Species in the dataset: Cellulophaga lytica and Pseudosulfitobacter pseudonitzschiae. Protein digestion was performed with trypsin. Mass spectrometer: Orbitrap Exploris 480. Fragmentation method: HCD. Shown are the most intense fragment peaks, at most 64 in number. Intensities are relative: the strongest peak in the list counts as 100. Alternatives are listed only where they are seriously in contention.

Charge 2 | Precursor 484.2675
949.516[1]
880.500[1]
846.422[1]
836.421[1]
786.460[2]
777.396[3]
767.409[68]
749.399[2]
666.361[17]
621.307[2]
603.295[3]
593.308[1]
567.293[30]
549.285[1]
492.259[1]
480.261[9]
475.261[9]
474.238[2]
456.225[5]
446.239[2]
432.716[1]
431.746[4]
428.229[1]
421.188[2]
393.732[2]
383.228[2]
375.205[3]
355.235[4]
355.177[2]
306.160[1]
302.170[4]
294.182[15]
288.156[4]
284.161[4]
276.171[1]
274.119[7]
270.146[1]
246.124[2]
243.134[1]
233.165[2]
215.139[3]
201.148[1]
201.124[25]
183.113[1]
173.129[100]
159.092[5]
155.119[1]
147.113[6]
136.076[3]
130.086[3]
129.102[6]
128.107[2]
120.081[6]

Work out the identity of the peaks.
{"y1": 147.113, "y2": 294.182, "y3": 480.261, "y4": 567.293, "y5": 666.361, "y6": 767.409, "y7": 880.500, "b2": 201.124, "b3": 302.170, "y1-H2O": 129.102, "y1-NH3": 130.086, "y2-H2O": 276.171, "y4-H2O": 549.285, "y6-H2O": 749.399, "y6-H2O^2": 375.205, "y7-H2O^2": 431.746, "b2-H2O": 183.113, "b3-H2O": 284.161, "b4-H2O": 383.228, "a2": 173.129, "parent-H2O^2": 475.261, "internal LT": 215.139, "internal SW-CO": 246.124, "internal TVS-H2O": 270.146, "internal SW": 274.119, "internal TVS": 288.156, "internal SWF": 421.188, "internal TVSW": 474.238, "Imm-F": 120.081, "Imm-W": 159.092}

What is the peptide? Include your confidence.
1) SLTVSWFK (almost certain)